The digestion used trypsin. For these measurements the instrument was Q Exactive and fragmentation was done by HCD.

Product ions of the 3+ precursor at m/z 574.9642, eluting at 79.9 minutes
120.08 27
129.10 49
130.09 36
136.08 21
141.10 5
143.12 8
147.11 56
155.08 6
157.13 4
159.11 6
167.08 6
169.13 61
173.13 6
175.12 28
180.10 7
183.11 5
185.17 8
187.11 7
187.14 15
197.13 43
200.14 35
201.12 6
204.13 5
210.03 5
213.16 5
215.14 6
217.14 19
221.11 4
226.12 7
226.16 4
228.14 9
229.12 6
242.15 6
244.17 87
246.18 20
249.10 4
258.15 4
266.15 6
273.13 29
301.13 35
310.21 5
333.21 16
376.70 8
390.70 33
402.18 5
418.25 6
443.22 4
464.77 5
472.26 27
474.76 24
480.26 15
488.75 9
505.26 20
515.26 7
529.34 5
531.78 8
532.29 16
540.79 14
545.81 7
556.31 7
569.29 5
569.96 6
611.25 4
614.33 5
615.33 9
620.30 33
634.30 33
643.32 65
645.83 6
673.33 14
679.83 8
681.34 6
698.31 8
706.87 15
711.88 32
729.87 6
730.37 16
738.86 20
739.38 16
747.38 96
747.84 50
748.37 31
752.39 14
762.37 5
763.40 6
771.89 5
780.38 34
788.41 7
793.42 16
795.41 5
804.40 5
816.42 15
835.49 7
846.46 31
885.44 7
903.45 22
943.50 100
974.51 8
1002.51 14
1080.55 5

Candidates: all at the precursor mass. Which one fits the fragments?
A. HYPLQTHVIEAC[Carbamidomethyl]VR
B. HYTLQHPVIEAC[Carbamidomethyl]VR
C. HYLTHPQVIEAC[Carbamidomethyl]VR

B fits best. Matched ions (b and y): 9 for A, 17 for B and 11 for C.

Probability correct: 99%
Assigned peaks:
175.12: y1
505.26: y4
634.30: y5
747.38: y6
846.46: y7
943.50: y8
472.26: y8^2
540.79: y9^2
711.88: y12^2
793.42: y13^2
301.13: b2
402.18: b3
515.26: b4
643.32: b5
780.38: b6
390.70: b6^2
488.75: b8^2
531.78: y9-H2O^2
762.37: b6-H2O
273.13: a2
615.33: a5
752.39: a6
569.29: parent-NH3^3
310.21: internal PVI
480.26: internal TLQH
136.08: Y immonium